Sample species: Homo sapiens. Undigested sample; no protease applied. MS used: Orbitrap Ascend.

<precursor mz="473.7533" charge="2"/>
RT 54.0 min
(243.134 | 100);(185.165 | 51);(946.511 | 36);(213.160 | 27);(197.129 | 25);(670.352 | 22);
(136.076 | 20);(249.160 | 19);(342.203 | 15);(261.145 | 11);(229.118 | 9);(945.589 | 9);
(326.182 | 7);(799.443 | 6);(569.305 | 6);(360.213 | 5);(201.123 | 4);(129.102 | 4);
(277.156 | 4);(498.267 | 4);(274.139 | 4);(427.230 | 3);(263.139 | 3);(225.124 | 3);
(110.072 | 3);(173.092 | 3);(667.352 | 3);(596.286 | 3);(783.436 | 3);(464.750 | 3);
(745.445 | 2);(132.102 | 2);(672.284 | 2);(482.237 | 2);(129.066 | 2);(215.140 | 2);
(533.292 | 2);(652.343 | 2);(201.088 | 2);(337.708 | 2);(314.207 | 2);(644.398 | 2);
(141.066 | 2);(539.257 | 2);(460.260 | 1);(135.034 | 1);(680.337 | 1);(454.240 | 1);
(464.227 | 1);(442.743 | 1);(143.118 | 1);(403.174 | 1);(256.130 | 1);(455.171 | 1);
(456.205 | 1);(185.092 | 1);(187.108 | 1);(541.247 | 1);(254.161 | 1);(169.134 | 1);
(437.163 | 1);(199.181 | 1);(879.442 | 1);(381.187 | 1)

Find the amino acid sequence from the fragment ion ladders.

In neutral form, the 2+ precursor at m/z 473.7533 has a mass of 945.492 Da.

y series, reading in from the C-terminus, initial value water plus a proton (19.018):
y1 132.102: +113.084 = L/I
y3 326.182: +194.080 = a gap that may be G + H (this step gives no order)
y4 427.230: +101.048 = T
y5 498.267: +71.037 = A
y6 569.305: +71.038 = A
y7 670.352: +101.047 = T
y8 783.436: +113.084 = L/I
MH+ - last y ion: 163.06 = Y

Together the steps give YLTAAT<gap 194.080>L, with each open stretch written as its mass. Leu and Ile weigh the same, so both are written L.

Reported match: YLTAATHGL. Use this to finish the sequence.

- HG: calculated 194.080, observed 194.080
Peptide mass: 945.492 Da (calculated).

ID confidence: 99%
Peaks accounted for:
110.072 → H immonium
132.102 → y1
136.076 → Y immonium
249.160 → a2
277.156 → b2
326.182 → y3
381.187 → int. AATH
427.230 → y4
464.750 → precursor-18^2+
498.267 → y5
569.305 → y6
652.343 → y7-18
670.352 → y7
783.436 → y8